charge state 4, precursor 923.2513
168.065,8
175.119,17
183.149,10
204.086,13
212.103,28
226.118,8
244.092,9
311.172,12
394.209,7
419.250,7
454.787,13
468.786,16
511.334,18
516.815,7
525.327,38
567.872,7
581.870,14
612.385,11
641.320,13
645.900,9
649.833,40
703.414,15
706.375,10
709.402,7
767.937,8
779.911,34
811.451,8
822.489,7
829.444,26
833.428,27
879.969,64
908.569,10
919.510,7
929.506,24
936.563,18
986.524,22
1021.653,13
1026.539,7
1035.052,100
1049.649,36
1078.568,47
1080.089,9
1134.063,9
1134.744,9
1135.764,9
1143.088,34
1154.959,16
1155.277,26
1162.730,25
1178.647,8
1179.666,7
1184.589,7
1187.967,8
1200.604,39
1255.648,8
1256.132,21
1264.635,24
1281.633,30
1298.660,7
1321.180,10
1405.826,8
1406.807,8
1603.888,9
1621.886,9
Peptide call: KVEVRPQVLIQDESPNVTVFIPPRDAFTGPGQR, 0.99
Modified residues: none
Molecular formula: C165H265N47O49
Explained intensity: 81%
Cleavages seen: 19 of 32
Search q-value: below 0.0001
Protein: Ig mu chain C region (IGHM, A0A3Q2H908)
Location: 223-255
Organism: Equus caballus
Measured neutral mass: 3688.976 Da
Order not shown by the fragments: V2-R5, P6-Q7, P22-D25, A26-Q32
Assignments:
175.119 → y1
212.103 → internal PN
226.118 → internal PQ
244.092 → internal QD
311.172 → internal PNV
419.250 → b7++
468.786 → b8++
516.815 → b9-NH3++
525.327 → b9++
581.870 → b10++
612.385 → b5
641.320 → y12-NH3++
645.900 → b11++
649.833 → y12++
703.414 → b12++
706.375 → y13++
767.937 → b13++
779.911 → y14++
811.451 → b14++
829.444 → y15++
833.428 → y8
879.969 → y16++
908.569 → a8
929.506 → y17++
936.563 → b8
986.524 → y18++
1021.653 → a9
1026.539 → y19-NH3++
1035.052 → y19++
1049.649 → b9
1078.568 → y20++
1134.744 → a10
1143.088 → y21++
1162.730 → b10
1184.589 → y11-NH3
1187.967 → y32+++
1200.604 → y22++
1264.635 → y23++
1281.633 → y12-NH3
1298.660 → y12
1321.180 → y24++
1405.826 → b12
1603.888 → b14-H2O
1621.886 → b14

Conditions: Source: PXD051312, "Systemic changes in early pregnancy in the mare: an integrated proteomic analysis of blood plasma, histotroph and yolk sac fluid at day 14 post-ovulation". Sample organism: Equus caballus. The protein sample was treated with trypsin for digestion. Fragmented using HCD.